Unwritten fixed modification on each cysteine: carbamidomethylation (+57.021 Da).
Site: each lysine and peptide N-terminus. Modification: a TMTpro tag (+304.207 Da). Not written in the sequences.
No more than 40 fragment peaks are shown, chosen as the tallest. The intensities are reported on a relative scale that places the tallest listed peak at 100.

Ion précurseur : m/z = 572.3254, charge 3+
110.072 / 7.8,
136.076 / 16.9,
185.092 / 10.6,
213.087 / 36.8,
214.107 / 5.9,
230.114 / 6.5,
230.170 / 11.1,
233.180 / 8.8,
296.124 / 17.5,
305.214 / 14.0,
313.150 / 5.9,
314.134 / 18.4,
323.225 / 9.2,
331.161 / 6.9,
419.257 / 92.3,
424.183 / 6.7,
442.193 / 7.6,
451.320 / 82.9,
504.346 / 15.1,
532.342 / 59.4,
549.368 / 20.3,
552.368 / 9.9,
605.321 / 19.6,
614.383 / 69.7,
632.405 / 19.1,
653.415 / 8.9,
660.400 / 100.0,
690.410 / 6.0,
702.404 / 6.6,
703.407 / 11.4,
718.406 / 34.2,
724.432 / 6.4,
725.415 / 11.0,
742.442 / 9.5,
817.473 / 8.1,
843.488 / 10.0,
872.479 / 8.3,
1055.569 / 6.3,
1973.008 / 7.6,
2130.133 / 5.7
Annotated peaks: 451.320 -> y1 +K, 614.383 -> y2 +Y, 742.442 -> y3 +Q, 843.488 -> y4 +T, 1055.569 -> y6 +PD, 419.257 -> b1 +N, 532.342 -> b2 +L, 660.400 -> b3 +Q, 872.479 -> b5 +PD, 724.432 -> y3-H2O, 725.415 -> y3-NH3, 504.346 -> a2, 632.405 -> a3, 185.092 -> internal PD-CO, 213.087 -> internal PD, 230.114 -> internal TQ, 296.124 -> internal PDT-H2O, 314.134 -> internal PDT, 442.193 -> internal QPDT, 136.076 -> imm(Y), 305.214 -> whole tag
Rank 1: NLQPDTQYK
Match probability: 99%
Not ruled out: none found
Calculated monoisotopic mass: 1713.9547 Da | Explained intensity: 76% | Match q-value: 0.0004 | Order not shown by the fragments: P4-D5

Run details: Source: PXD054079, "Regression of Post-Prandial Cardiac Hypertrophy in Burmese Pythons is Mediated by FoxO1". organism=Python bivittatus. Conditions of this sample: material: heart ventricle tissue; mixed: pooled feeding timepoints (TMT multiplex). enzyme=trypsin. Note that the instrument was Q Exactive HF-X. Note that fragments of known charge are reported as if singly charged.